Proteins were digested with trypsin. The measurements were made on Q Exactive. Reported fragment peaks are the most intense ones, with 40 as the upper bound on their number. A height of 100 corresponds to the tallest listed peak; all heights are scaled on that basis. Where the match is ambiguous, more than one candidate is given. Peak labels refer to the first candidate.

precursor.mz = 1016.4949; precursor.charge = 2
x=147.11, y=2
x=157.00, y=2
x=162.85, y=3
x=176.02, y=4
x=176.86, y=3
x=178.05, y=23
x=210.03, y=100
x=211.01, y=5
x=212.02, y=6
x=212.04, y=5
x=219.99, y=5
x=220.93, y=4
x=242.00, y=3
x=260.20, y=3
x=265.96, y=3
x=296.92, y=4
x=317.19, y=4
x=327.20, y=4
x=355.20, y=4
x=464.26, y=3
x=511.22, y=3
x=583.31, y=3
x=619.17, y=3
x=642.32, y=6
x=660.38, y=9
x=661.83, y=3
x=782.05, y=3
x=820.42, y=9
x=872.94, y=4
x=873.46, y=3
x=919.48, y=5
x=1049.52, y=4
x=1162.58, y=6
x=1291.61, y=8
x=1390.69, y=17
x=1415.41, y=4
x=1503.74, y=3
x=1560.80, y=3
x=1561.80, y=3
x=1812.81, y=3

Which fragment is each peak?
317.19: y3; 355.20: internal PSGI; 464.26: y4; 511.22: b6-H2O; 583.31: internal PSGIVE; 642.32: b7; 660.38: y6; 820.42: y7; 872.94: y16^2; 919.48: y8; 1162.58: y10; 1291.61: y11; 1390.69: y12; 1503.74: y13; 1560.80: y14; 1561.80: y14 isotope

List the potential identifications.
ATDPSGIVENEVC[+57.0215]PVFAAR
Confidence: high

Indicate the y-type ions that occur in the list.
y3, y4, y6, y7, y8, y10, y11, y12, y13, y14 and y16.